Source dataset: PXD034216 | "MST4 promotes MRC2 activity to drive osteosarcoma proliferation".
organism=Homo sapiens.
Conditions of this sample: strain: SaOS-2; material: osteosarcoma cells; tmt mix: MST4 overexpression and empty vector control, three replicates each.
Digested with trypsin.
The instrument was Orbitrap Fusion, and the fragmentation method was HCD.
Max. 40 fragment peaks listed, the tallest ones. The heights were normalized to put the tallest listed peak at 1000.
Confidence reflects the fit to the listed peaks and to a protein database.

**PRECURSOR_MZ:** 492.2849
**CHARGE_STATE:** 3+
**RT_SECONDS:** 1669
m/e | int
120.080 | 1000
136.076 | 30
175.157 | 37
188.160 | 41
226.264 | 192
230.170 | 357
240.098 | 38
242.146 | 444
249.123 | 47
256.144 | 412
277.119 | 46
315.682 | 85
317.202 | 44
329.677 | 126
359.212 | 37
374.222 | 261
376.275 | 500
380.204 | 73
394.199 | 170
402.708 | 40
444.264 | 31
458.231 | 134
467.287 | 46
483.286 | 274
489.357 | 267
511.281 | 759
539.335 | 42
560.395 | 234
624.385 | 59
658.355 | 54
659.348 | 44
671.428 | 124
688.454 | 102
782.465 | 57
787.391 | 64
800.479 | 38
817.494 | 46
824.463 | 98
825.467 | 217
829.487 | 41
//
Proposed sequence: [+229.1629]-SGHFEQAIK[+229.1629]
Confidence: secure, 99%
PTMs: a TMT 6/10/11-plex tag on the N-terminus and a TMT 6/10/11-plex tag on K9 | Formula: C61[13C]8H109N15[15N]2O18 | Calculated monoisotopic mass: 1473.8346 Da | Mass error: -1.1 ppm | Matched intensity: 75% | Bond coverage: 8 of 8 | Source protein: Spectrin beta chain, non-erythrocytic 1 (SPTBN1, Q01082) | Position in protein: 691-699 | Measured neutral mass: 1473.833 Da | Stretches of unproven order: none
Annotated peaks:
* 120.080 = imm F
* 230.170 = cleaved tag
* 249.123 = int(FE-CO)
* 256.144 = b3²⁺
* 277.119 = int(FE)
* 317.202 = b1
* 329.677 = b4²⁺
* 374.222 = b2
* 376.275 = y1
* 394.199 = b5²⁺
* 458.231 = b6²⁺
* 483.286 = a3
* 489.357 = y2
* 511.281 = b3
* 560.395 = y3
* 658.355 = b4
* 671.428 = y4-NH3
* 688.454 = y4
* 787.391 = b5
* 817.494 = y5